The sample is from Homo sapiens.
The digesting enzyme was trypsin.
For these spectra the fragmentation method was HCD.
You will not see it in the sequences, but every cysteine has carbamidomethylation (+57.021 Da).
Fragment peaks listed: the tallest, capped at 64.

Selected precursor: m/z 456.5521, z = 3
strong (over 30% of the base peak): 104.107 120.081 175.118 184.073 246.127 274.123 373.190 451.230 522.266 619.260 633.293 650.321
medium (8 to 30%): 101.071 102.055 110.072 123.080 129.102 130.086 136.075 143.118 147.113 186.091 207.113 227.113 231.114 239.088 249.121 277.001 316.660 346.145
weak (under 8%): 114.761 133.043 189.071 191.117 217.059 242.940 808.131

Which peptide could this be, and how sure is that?
CLVMDVQAFER (99%)

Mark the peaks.
| m/z | ion |
|---|---|
| 175.118 | y1 |
| 451.230 | y3 |
| 522.266 | y4 |
| 650.321 | y5 |
| 274.123 | b2 |
| 373.190 | b3 |
| 619.260 | b5 |
| 633.293 | y5-NH3 |
| 316.660 | y5-H2O++ |
| 133.043 | a1 |
| 246.127 | a2 |
| 231.114 | int VM |
| 346.145 | int VMD |
| 101.071 | imm(Q) |
| 102.055 | imm(E) |
| 120.081 | imm(F) |

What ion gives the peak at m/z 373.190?
The peak at m/z 373.190 is b3: the first 3 residues (CLV), charge 1+.